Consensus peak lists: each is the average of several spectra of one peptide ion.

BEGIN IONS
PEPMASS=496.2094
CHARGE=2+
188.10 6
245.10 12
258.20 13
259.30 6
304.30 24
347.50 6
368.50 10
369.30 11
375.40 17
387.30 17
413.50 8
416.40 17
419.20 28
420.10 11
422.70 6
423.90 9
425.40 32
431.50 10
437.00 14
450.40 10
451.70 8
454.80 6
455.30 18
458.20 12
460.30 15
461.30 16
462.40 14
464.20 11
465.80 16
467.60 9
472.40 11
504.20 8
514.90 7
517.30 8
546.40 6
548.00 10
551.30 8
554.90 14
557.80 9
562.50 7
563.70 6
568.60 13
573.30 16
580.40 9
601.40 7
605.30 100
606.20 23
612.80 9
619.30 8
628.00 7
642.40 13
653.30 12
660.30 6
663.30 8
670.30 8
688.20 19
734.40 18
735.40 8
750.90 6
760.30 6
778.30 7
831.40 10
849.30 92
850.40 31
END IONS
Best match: AADEWDER, 99%
Mods: none
Formula: C41H58N12O17
Protein match: Acidic protein MsyB (msyB, P25738)
Location: 117-124
Fragment matches: 304.30 is y2; 419.20 is y3; 605.30 is y4; 734.40 is y5; 849.30 is y6; 425.40 is y6^2; 258.20 is b3; 387.30 is b4; 573.30 is b5; 688.20 is b6; 831.40 is y6-H2O; 369.30 is b4-H2O; 670.30 is b6-H2O; 660.30 is a6; 420.10 is y3 13C; 606.20 is y4 13C; 735.40 is y5 13C; 850.40 is y6 13C

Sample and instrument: The biological source of the sample is Escherichia coli. Spectra were acquired by CID fragmentation. Expect fragment mass errors of up to 0.5 m/z.